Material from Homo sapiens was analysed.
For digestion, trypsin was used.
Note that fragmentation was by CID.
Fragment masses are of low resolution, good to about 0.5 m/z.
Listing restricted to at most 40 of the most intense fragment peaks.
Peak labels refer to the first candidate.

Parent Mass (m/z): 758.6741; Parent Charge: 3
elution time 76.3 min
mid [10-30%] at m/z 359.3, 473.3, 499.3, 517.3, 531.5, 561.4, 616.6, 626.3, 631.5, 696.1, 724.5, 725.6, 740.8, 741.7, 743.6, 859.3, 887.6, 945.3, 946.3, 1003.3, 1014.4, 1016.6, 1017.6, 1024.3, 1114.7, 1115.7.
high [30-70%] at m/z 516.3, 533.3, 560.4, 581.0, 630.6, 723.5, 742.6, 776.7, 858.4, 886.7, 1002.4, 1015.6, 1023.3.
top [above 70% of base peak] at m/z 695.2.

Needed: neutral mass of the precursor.
Neutral mass = 3 × (m/z − 1.00728) = 2273.000 Da.

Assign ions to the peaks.
695.2 = b12++, 630.6 = b11++, 886.7 = y6+, 858.4 = b14++, 723.5 = y5+, 1015.6 = y7+, 776.7 = b13++, 581.0 = b10++, 560.4 = y4+, 1023.3 = y16++, 1002.4 = b16++, 1016.6 = y7+ M+1, 945.3 = b15++, 724.5 = y5+ M+1, 887.6 = y6+ M+1, 1114.7 = y8+, 561.4 = y4+ M+1, 1115.7 = y8+ M+1, 531.5 = b9++, 359.3 = b3+

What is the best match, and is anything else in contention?
TKEEYGHSEVVEYYC[+71.0371]NPR (highly likely, 85%) / something else (less likely, 15%)